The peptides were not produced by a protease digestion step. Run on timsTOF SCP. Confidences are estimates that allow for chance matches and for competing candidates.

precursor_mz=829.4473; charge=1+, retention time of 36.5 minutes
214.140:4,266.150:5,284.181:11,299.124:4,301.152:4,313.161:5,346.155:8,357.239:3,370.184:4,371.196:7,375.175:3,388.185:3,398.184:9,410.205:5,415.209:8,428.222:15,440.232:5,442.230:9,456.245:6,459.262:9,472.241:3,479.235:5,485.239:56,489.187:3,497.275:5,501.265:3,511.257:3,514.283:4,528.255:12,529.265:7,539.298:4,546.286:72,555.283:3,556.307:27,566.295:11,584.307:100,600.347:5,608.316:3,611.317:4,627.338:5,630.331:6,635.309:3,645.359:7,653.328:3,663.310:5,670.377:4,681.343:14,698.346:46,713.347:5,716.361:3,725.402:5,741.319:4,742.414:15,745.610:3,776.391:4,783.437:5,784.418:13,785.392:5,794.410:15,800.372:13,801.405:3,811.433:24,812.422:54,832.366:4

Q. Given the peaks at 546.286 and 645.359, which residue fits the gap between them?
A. Spacing 99.073 -> valine (V), residue mass 99.068.

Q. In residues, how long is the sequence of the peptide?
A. Peptide length = 9 residues.

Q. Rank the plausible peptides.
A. SPVSGGVNL (firm)

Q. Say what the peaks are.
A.
301.152 → int(VSGG)
371.196 → b4
410.205 → b5-H2O
428.222 → b5
442.230 → y5-NH3
459.262 → y5
485.239 → b6
497.275 → int(PVSGGV)
529.265 → y6-NH3
546.286 → y6
556.307 → a7
566.295 → b7-H2O
584.307 → b7
627.338 → y7-H2O
645.359 → y7
698.346 → b8
725.402 → y8-NH3
742.414 → y8
811.433 → p-H2O
812.422 → p-NH3

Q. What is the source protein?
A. Telomerase RNA component interacting RNase (TRIR, Q9BQ61), residues 50 to 58.

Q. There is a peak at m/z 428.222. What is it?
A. That's b5 at m/z 428.222, in other words the first 5 residues (SPVSG), charge 1+.